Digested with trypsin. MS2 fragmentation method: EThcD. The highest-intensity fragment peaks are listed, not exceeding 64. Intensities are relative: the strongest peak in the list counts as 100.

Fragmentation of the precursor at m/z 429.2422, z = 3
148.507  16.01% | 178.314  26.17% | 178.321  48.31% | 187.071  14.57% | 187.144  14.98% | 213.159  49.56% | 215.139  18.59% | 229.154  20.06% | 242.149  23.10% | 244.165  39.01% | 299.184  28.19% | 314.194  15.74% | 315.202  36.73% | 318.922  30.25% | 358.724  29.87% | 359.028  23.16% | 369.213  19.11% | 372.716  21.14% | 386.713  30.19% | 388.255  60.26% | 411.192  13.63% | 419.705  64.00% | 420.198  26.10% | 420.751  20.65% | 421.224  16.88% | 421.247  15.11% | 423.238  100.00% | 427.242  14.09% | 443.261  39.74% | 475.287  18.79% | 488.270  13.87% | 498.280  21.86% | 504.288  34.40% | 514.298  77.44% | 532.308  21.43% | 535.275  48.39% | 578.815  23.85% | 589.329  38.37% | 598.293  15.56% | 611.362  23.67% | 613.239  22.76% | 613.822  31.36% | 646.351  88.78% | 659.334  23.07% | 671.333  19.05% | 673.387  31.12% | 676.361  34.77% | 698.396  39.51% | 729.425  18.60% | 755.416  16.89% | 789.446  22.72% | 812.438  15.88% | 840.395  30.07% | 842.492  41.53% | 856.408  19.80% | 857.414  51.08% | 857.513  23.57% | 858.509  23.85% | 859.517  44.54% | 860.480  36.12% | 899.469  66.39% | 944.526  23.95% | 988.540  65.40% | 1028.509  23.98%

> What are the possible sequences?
{"LKESGGTVAQAPK": 0.99}

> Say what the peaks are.
423.238 parent-H2O+++ | 514.298 y5+ | 899.469 z10+ | 988.540 c10+ | 388.255 c3+ | 443.261 y4+ | 698.396 z7+ | 244.165 y2+ | 589.329 c6+ | 315.202 y3+ | 860.480 c9+ | 386.713 b8++ | 299.184 z3+ | 1028.509 z11+ | 578.815 c12++ | 789.446 c8+ | 498.280 z5+ | 532.308 c5+ | 229.154 z2+H+ | 475.287 c4+ | 755.416 z8+ | 812.438 z9+ | 427.242 z4+

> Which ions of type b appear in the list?
b8.

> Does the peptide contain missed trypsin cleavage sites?
The chain stayed uncut after K2, which makes 1.